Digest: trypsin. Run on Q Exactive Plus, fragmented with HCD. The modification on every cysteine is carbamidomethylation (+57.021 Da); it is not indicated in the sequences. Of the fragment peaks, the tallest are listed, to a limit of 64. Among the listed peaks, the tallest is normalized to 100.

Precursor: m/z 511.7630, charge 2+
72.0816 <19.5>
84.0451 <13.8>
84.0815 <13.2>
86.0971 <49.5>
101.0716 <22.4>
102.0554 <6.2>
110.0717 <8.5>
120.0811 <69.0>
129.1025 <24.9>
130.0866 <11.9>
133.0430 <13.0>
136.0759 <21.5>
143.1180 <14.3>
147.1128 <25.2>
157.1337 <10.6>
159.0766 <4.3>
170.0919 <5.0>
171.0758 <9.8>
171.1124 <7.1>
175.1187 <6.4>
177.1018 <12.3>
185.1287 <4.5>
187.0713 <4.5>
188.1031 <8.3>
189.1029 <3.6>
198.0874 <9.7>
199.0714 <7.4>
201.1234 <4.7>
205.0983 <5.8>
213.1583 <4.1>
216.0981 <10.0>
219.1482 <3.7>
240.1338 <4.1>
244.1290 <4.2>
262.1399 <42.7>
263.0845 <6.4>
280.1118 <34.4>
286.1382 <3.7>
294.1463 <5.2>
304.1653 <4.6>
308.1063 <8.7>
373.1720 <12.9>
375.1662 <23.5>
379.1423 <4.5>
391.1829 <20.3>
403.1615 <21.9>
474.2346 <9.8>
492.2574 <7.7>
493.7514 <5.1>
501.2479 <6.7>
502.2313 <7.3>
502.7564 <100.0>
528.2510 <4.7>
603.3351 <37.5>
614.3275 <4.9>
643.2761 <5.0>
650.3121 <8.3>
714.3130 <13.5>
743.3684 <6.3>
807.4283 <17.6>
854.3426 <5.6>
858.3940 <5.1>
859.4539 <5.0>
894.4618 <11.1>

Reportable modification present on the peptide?
No, none to report.

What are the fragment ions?
* 147.1128 = y1 +K
* 262.1399 = y2 +D
* 391.1829 = y3 +E
* 603.3351 = y5 +VL
* 807.4283 = y7 +GF
* 894.4618 = y8 +S
* 216.0981 = b2 +QS
* 129.1025 = y1-H2O
* 130.0866 = y1-NH3
* 244.1290 = y2-H2O
* 373.1720 = y3-H2O
* 198.0874 = b2-H2O
* 199.0714 = b2-NH3
* 403.1615 = b4-NH3
* 501.2479 = b5-H2O
* 502.2313 = b5-NH3
* 614.3275 = b6-H2O
* 743.3684 = b7-H2O
* 858.3940 = b8-H2O
* 101.0716 = a1
* 188.1031 = a2
* 502.7564 = parent-H2O^2+
* 177.1018 = internal GF-CO
* 205.0983 = internal GF
* 213.1583 = internal VL
* 304.1653 = internal GFV
* 72.0816 = immonium V
* 84.0451 = immonium E-H2O
* 84.0815 = immonium K-NH3
* 86.0971 = immonium L/I
* 102.0554 = immonium E
* 120.0811 = immonium F

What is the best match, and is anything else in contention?
1. QSGFVLEDK [high, 99%]